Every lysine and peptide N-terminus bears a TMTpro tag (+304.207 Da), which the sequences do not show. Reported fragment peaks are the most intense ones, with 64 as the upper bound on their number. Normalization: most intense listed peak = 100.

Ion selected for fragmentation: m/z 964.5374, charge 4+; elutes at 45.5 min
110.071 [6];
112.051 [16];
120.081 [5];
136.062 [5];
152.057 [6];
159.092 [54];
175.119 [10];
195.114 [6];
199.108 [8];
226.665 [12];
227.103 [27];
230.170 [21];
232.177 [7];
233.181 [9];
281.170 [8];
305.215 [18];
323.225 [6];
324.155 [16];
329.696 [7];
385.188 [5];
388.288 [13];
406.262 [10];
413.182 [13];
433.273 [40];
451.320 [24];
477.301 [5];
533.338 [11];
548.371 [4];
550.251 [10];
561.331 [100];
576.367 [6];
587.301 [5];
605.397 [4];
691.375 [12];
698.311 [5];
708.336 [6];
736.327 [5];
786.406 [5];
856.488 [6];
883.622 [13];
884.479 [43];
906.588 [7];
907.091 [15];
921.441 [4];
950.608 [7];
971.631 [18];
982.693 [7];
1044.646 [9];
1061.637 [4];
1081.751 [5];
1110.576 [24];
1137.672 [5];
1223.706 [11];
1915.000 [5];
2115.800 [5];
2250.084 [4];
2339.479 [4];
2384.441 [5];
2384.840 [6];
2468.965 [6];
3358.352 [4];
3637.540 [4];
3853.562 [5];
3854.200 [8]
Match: QQPPEPEWIGDGESTSPSDKVVKK (99%)
PTMs: only the fixed ones
Elemental formula: C147[13C]28H280N34[15N]8O53
Error: -0.1 ppm
Share of listed intensity explained: 63%
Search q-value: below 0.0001
From protein: ATP-binding cassette sub-family F member 1 (ABCF1, Q8NE71)
Species: Homo sapiens
Observed mass: 3854.120 Da
Residues the ladder does not order: P3-E5, P6-E7, W8-I9, G10-D11, G12-E13, S14-T15, P17-K20
Matched peaks:
ion	m/z
b2+	561.331
imm(W)	159.092
b5+	884.479
b1+	433.273
int PE	227.103
y1+	451.320
b7+	1110.576
intact tag	305.215
int PPE	324.155
y8++	907.091
y2+	883.622
int PEW	413.182
y15++	1223.706
a2+	533.338
int PPEPE	550.251
y11++	1044.646
int PE-CO	199.108
y3+	982.693
y9++	950.608
a5+	856.488
int PP	195.114
int PPEPEW	736.327
y4+	1081.751
y13++	1137.672
int PEWIGD	698.311

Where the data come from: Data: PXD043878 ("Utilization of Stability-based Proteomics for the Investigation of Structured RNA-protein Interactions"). The sample is from Homo sapiens. Sample details: strain: LNCaP; material: nuclear lysate. Protein cleavage by trypsin. Data were collected with HCD fragmentation on Orbitrap Exploris 480.